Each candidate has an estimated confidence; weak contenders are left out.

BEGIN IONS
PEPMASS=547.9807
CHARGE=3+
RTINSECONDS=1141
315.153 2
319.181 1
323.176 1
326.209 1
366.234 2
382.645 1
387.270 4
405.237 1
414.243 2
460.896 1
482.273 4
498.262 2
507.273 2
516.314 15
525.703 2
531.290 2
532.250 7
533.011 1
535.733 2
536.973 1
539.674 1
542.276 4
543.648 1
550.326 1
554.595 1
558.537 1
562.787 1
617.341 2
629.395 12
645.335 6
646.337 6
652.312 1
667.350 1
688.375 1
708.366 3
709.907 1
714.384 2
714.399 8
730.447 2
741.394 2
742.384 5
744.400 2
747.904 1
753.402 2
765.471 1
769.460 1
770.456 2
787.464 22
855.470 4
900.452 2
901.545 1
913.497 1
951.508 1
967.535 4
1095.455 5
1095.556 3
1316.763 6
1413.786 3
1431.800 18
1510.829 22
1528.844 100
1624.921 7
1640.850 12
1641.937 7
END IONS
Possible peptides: {"IPDRYPIGTLEVIR": "near certain, 99%"}
PTMs: none
Formula: C75H124N20O21
Calculated mass: 1640.9250 Da
Precursor mass error: -2.9 ppm
Bond coverage: 11 of 13
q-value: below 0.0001
Protein: Peptidase M16 domain protein (Amuc_0576, B2UPD6)
Residues: 171-184
Protein's organism: Akkermansia muciniphila
Residues the ladder does not order: V12-R14
Identified fragments: y3+ (387.270) | y4+ (516.314) | y5+ (629.395) | y6+ (730.447) | y7+ (787.464) | y11+ (1316.763) | y12+ (1431.800) | y13+ (1528.844) | b4+ (482.273) | b5+ (645.335) | b6+ (742.384) | b7+ (855.470) | b9++ (507.273) | y7-H2O+ (769.460) | y12-H2O+ (1413.786) | y13-H2O+ (1510.829) | b9-H2O++ (498.262) | a5+ (617.341) | precursor+ (1641.937) | PDRY internal (532.250)

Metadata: The sample analysed here came from Akkermansia muciniphila ATCC BAA-835. Recorded for this sample: strain: ATCC BAA-835; treatment: monoculture; medium: BHI base medium; material: cell pellet; time: 24 h. The peptides result from digestion with trypsin. What were the spectra measured on? timsTOF Pro.